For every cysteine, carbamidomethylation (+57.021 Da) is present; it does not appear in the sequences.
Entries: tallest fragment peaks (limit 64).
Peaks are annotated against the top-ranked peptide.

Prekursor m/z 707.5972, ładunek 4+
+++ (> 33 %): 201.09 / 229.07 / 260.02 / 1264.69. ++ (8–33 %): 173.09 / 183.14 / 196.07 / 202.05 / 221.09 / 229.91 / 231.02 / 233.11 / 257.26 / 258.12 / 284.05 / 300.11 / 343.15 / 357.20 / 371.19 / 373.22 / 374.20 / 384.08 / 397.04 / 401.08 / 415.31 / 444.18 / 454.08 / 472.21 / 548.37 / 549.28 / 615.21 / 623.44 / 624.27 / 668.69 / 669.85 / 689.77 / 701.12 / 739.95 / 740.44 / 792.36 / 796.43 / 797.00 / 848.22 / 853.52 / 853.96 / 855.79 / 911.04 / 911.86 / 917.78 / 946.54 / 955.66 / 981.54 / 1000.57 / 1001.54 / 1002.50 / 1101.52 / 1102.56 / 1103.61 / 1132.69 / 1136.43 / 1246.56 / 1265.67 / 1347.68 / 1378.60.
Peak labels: {"257.26": "y(2)-H2O", "260.02": "b(3)", "373.22": "b(4)", "444.18": "b(5)", "548.37": "y(4)-H2O", "853.52": "y(7)", "1000.57": "y(8)", "1101.52": "y(9)", "1102.56": "y(9)+i", "1264.69": "y(10)", "1265.67": "y(10)+i"}
ID: SGDLAEQFLDDSTALYTFAESYKKK
ID confidence: 99%
Formula: C127H191N29O44
Monoisotopic mass: 2826.3600 Da
Error: -0.1 ppm
Explained intensity: 21%
Backbone bonds with an ion: 7 of 24
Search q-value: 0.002
Protein: Pleckstrin-2 (PLEK2, Q9NYT0)
Order not shown by the fragments: S1-D3, E6-L15, A19-K25

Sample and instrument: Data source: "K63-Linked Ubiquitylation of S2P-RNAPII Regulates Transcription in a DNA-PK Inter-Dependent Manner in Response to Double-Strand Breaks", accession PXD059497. The origin of the sample is Homo sapiens. The digesting enzyme was trypsin. For these measurements the instrument was Orbitrap Fusion Lumos and fragmentation was done by HCD. Fragment tolerance: 0.5 m/z.